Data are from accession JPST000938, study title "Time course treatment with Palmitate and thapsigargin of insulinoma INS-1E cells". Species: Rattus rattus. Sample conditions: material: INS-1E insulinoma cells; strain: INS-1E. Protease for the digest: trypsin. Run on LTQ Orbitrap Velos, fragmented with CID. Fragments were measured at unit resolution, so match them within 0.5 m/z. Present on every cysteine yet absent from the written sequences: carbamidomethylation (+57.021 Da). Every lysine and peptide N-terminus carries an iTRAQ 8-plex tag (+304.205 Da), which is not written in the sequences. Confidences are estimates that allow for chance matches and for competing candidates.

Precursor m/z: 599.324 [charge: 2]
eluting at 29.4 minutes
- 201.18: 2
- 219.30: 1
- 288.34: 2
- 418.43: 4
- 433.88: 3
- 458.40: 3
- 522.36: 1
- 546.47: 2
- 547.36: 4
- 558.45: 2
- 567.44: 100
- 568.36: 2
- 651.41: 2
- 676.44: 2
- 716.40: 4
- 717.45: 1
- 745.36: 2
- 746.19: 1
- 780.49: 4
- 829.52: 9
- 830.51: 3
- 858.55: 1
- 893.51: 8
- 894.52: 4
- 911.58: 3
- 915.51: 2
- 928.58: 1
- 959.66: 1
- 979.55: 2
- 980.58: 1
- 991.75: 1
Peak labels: 651.41 -> y5, 780.49 -> y6 +E, 418.43 -> b1 +L, 547.36 -> b2 +E, 676.44 -> b3 +E
Possible identities:
- LEEM[Oxidation]VTR [90%]
Elemental formula: C43[13C]7H88N13[15N]O17S
Monoisotopic mass: 1196.6378 Da
Matched intensity: 9%
Bond coverage: 3 of 6
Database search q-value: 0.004
From protein: Tumor susceptibility gene 101 protein (Tsg101, Q6IRE4)
Residues: 271-277
Residues whose order the peaks leave open: M4-R7